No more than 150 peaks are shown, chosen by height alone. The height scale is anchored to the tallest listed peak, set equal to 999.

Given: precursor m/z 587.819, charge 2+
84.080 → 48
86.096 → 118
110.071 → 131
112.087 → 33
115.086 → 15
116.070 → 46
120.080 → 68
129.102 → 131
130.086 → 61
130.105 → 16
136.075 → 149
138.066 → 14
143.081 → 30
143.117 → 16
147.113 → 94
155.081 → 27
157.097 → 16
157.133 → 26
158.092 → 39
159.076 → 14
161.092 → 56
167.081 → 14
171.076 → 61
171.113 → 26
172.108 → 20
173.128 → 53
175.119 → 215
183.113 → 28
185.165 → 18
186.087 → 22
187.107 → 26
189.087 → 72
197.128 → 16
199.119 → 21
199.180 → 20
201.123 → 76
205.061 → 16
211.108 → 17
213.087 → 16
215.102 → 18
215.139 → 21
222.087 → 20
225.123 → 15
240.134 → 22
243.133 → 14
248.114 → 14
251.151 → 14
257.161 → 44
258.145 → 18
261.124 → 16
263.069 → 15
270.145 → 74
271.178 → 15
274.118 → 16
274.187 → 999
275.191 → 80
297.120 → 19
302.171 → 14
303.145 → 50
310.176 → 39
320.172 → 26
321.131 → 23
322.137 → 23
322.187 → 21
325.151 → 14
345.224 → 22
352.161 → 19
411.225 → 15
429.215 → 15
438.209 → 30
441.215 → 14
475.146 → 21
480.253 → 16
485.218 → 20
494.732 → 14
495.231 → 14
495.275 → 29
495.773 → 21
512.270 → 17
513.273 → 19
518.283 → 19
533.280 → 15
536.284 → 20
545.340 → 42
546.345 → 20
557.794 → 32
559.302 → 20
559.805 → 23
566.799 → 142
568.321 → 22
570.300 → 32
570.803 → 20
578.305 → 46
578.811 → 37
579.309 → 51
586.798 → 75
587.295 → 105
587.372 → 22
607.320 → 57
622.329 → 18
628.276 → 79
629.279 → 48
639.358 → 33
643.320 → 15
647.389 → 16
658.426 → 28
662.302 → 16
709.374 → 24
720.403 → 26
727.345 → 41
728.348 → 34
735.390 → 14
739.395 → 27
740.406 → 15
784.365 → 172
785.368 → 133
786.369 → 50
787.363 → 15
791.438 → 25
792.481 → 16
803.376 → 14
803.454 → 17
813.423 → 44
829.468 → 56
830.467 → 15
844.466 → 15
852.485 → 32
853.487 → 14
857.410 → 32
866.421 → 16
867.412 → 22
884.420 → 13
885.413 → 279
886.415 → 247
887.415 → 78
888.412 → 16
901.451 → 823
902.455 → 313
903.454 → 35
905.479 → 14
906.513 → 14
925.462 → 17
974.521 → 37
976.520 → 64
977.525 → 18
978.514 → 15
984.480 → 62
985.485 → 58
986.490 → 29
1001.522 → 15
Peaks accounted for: 175.12 y1 +R; 274.19 y2 +V; 536.28 y4 +FD; 607.32 y5 +A; 720.40 y6 +I; 791.44 y7 +A; 905.48 y8 +N; 976.52 y9 +A; 199.12 b1 +[Acetyl]-R; 568.32 b5; 639.36 b6 +A; 901.45 b8 +FD; 158.09 y1-NH3; 257.16 y2-NH3; 480.25 y9-NH3++; 438.21 b4-NH3; 622.33 b6-NH3; 884.42 b8-NH3; 579.31 parent-NH3++; 186.09 AN internal; 187.11 DV-CO internal; 215.10 DV internal; 86.10 immonium L/I; 112.09 immonium R-NH3; 120.08 immonium F; 275.19 y2 iso1; 902.46 b8 iso1; 903.45 b8 iso2; 977.53 y9 iso1
Match: [Acetyl]-RANAIAFDVR
Confidence: 0.85
Alternatives: none
Modifications: acetylation on the N-terminus
Chemical formula: C51H83N17O15
Calculated mass: 1173.6255 Da
Cleavages seen: 8 of 9
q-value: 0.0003
Neutral mass: 1173.623 Da
Stretches of unproven order: F7-D8

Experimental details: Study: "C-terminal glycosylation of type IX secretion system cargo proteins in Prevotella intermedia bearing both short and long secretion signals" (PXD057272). The sample under study is from Prevotella intermedia ATCC 25611 = DSM 20706. The sample: strain: ATCC 25611; medium: brain-heart infusion and tryptic soy broth with hemin, vitamin K and cysteine; time: 24 h growth. Peptides were generated by digestion with trypsin. Acquisition instrument: Orbitrap Fusion Lumos.